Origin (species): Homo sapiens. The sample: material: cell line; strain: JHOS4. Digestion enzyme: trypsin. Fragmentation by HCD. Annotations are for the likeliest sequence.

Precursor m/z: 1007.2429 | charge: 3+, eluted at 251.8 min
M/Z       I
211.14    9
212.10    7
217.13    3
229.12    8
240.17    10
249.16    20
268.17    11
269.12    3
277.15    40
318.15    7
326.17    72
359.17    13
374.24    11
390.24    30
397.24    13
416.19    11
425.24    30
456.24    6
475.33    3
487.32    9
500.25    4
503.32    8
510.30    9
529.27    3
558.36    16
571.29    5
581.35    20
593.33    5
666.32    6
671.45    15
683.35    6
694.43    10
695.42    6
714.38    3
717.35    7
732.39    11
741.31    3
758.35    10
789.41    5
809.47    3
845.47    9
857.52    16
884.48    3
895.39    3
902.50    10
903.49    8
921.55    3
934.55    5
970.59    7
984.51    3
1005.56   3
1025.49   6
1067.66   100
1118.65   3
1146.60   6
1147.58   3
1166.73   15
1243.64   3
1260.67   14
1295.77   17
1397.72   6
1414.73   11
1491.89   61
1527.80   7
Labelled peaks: 374.24: y3, 487.32: y4, 558.36: y5, 671.45: y6, 857.52: y7, 1067.66: y9, 1166.73: y10, 1295.77: y11, 1491.89: y13, 277.15: b2, 390.24: b3, 503.32: b4, 732.39: b7, 845.47: b8, 902.50: b9, 1146.60: b11, 1260.67: b12, 1414.73: b14, 1527.80: b15, 714.38: b7-H2O, 884.48: b9-H2O, 1243.64: b12-NH3, 1397.72: b14-NH3, 249.16: a2, 475.33: a4, 211.14: int LP, 212.10: int NP, 229.12: int DL, 268.17: int LGP, 269.12: int NPG, 326.17: int PVE, 359.17: int PFN, 416.19: int GPFN, 425.24: int PVEV, 510.30: int PLWL, 581.35: int PLWLA, 694.43: int PLWLAI
Candidate peptides:
1. IYLIGGDLGPFNPGLPVEVPLWLAINLK via the M+1 peak | 90%
Formula: C147H228N32O36 | Calculated monoisotopic mass: 3017.6994 Da | Cleavages seen: 18 of 27 | Source protein: DNA replication complex GINS protein PSF2 (GINS2, Q9Y248) | Protein positions: 26-53 | Taxon: Homo sapiens | Stretches of unproven order: I1-Y2, G5-D7, P10-F11, P13-G14, P16-V17, P20-L21, N26-K28